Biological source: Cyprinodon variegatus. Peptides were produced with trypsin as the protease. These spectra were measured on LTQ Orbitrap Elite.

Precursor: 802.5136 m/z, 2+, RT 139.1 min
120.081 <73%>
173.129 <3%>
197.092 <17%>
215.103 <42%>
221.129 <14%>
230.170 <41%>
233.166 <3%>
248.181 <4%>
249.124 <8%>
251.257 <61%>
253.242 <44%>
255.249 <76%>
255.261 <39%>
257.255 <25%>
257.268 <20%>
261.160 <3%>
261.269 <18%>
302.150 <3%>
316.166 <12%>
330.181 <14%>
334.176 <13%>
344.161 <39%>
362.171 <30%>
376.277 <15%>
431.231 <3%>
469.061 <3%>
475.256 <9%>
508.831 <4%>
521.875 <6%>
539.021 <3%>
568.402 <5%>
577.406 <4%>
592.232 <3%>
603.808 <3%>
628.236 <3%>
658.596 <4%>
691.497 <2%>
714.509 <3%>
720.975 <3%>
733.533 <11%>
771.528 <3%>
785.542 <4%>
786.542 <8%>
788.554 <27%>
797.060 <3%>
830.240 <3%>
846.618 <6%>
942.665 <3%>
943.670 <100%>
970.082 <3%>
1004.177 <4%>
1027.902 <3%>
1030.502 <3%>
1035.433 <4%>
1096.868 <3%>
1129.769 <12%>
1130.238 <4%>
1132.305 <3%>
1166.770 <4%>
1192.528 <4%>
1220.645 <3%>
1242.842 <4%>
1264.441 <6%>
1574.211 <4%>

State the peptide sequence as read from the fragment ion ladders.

Since the precursor at m/z 802.5136 has charge 2+, its neutral mass is 1603.013 Da.

Reading from the C-terminal end, the y series starts at water plus a proton (19.018):
y1 376.277: +357.259 = K(+229.16)
y2 733.533: +357.256 = K(+229.16)
y3 846.618: +113.085 = L/I
y4 943.670: +97.052 = P
y? 1129.769: +186.099 = a gap (could be W, or S + V, in either order)
Step from the final y ion to the whole peptide (MH+): 474.25 = residues left unassigned

Take a proton (1.007) as the start and read the b series from the N-terminus:
b2 215.103: +214.096 = a gap (could be D + V, in either order)
b3 362.171: +147.068 = F
b4 475.256: +113.085 = L/I

These singly charged ions give only part of the sequence: [214.096]FL[186.099]PLK(tmt)K(tmt). Any L could be I.

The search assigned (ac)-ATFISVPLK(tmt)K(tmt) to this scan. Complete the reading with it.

- (ac)-AT: calculated 214.095, observed 214.096
- SV: calculated 186.100, observed 186.099
Whole peptide: calculated 1603.011 Da, measured 1603.013.

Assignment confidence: very high, 99%
Identified fragments:
376.277,y1 +K(tmt)
733.533,y2 +K(tmt)
846.618,y3 +L
943.670,y4 +P
521.875,y5^2+ +V
1129.769,y6 +S
215.103,b2 +(ac)-AT
362.171,b3 +F
475.256,b4 +I
197.092,b2-H2O
344.161,b3-H2O
334.176,a3
221.129,internal TF-CO
233.166,internal FI-CO
249.124,internal TF
261.160,internal FI
568.402,internal PLK(tmt)
120.081,imm(F)
230.170,intact tag